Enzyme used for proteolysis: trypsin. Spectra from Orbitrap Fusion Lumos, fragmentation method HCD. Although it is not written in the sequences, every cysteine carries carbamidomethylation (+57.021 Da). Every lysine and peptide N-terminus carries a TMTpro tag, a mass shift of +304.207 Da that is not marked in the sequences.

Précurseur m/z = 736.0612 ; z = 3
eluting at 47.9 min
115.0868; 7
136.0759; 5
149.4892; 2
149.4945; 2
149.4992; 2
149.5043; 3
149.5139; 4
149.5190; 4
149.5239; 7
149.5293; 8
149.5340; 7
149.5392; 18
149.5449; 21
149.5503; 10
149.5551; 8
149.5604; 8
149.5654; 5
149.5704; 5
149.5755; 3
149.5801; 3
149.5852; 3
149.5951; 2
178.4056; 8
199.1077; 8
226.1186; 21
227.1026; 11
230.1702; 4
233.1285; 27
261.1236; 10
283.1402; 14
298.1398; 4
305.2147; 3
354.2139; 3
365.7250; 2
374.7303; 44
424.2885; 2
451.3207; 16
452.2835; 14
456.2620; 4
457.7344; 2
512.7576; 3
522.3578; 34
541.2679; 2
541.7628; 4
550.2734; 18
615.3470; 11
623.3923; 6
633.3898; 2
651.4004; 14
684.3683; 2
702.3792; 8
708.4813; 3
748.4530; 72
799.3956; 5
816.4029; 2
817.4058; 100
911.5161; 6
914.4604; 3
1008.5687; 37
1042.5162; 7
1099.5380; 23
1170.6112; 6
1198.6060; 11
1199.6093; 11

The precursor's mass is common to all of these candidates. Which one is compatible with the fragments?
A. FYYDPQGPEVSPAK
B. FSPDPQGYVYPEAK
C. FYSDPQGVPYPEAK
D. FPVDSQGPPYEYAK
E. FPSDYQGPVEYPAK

Which one? C, FYSDPQGVPYPEAK. Matched b and y ions stand at 4 for A, 8 for B, 16 for C, 3 for D and 8 for E.

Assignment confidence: 0.99
Identified fragments:
- 136.0759: Y immonium
- 199.1077: internal PE-CO
- 226.1186: internal PQ
- 227.1026: internal PE
- 233.1285: internal PY-CO
- 261.1236: internal PY
- 283.1402: internal PQG
- 298.1398: internal PEA
- 305.2147: tag ion
- 365.7250: y4-H2O++
- 374.7303: y4++
- 424.2885: a1
- 451.3207: y1
- 452.2835: b1
- 456.2620: y5++
- 522.3578: y2
- 615.3470: b2
- 633.3898: y3-H2O
- 651.4004: y3
- 684.3683: b3-H2O
- 702.3792: b3
- 748.4530: y4
- 799.3956: b4-H2O
- 817.4058: b4
- 911.5161: y5
- 914.4604: b5
- 1008.5687: y6
- 1042.5162: b6
- 1099.5380: b7
- 1170.6112: a8
- 1198.6060: b8
- 1199.6093: b8 isotope